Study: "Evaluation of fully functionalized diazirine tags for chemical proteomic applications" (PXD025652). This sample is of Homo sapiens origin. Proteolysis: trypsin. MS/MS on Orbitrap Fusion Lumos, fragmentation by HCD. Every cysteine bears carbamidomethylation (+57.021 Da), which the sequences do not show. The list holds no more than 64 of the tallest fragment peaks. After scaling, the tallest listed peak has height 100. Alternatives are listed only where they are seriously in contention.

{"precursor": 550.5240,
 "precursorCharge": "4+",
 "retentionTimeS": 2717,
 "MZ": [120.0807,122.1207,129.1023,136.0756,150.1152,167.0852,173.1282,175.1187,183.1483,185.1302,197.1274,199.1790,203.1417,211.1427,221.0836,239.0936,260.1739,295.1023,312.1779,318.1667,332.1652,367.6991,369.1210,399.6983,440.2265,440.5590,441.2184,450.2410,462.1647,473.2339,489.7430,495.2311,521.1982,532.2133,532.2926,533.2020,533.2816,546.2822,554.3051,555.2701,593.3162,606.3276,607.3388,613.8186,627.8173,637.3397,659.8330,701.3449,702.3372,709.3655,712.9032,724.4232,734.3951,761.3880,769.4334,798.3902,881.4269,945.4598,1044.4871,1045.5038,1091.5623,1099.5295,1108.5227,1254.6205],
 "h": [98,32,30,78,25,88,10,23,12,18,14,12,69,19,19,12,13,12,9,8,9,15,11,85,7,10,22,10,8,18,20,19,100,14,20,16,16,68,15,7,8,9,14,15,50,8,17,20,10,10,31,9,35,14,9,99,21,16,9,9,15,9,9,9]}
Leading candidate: NKDHPAFAPLYFPM[+15.9949]ELHR (almost certain, 99%)
Mods: oxidation on M14
Calculated mass: 2198.0731 Da
Error: -2.8 ppm
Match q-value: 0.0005
Protein: Heme oxygenase 2 (HMOX2, P30519)
Precursor neutral mass: 2198.067 Da
Fragment assignments: 120.08: immonium F, 136.08: immonium Y, 175.12: y1, 183.15: int(PL-CO), 211.14: int(PL), 312.18: y2, 332.17: b6²⁺, 367.70: y6-CH4SO²⁺, 399.70: y6²⁺, 440.23: y10³⁺, 440.56: y10³⁺ M+1, 441.22: b8²⁺, 473.23: y7²⁺, 489.74: b9²⁺, 495.23: b4, 546.28: b10²⁺, 554.31: y4, 627.82: b11²⁺, 637.34: y5-CH4SO, 659.83: y10²⁺, 701.34: y5, 734.40: y6-CH4SO, 798.39: y6, 881.43: b8, 945.46: y7, 1091.56: b10, 1108.52: y8, 1254.62: b11